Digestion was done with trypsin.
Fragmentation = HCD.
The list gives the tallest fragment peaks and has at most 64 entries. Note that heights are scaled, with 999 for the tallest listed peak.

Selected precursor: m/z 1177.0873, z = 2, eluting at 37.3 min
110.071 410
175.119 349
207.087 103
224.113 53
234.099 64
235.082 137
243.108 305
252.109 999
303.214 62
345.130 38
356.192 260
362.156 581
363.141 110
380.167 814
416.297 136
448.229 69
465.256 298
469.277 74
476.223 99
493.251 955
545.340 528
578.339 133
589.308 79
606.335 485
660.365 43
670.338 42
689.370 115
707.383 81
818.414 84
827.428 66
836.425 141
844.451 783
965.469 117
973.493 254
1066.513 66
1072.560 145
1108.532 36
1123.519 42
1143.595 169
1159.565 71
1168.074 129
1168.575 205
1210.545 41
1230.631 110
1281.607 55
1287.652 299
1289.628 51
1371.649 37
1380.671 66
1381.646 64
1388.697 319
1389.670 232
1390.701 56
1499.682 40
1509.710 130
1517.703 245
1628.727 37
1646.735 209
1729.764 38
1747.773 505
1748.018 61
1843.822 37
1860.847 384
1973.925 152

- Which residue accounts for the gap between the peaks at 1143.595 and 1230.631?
  The two peaks differ by 87.036; this matches serine (S), residue mass 87.032.

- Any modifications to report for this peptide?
  No, none.

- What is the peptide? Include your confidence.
  HNQIITEETGSAVEPSDEIKR (prob. 0.99)

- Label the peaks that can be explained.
  y1 at 175.119 | y2 at 303.214 | y3 at 416.297 | y4 at 545.340 | y5 at 660.365 | y7 at 844.451 | y8 at 973.493 | y9 at 1072.560 | y10 at 1143.595 | y11 at 1230.631 | y12 at 1287.652 | y13 at 1388.697 | b2 at 252.109 | b3 at 380.167 | b4 at 493.251 | b5 at 606.335 | b6 at 707.383 | b7 at 836.425 | b8 at 965.469 | b9 at 1066.513 | b12 at 1281.607 | b13 at 1380.671 | b14 at 1509.710 | y7-NH3 at 827.428 | b2-H2O at 234.099 | b2-NH3 at 235.082 | b3-H2O at 362.156 | b3-NH3 at 363.141 | b4-NH3 at 476.223 | b5-NH3 at 589.308 | b6-H2O at 689.370 | b7-H2O at 818.414 | a2 at 224.113 | a4 at 465.256 | a5 at 578.339 | precursor-H2O++ at 1168.074 | precursor-NH3++ at 1168.575 | int(NQ) at 243.108 | int(NQI) at 356.192 | int(NQII) at 469.277 | int(PSDEIK) at 670.338 | imm. H at 110.071

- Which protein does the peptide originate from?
  DENN domain-containing protein 4C (DENND4C, Q5VZ89), residues 1591 to 1611.

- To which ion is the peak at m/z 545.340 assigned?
  The signal at m/z 545.340 is annotated y4: the last 4 residues (EIKR), charge 1+.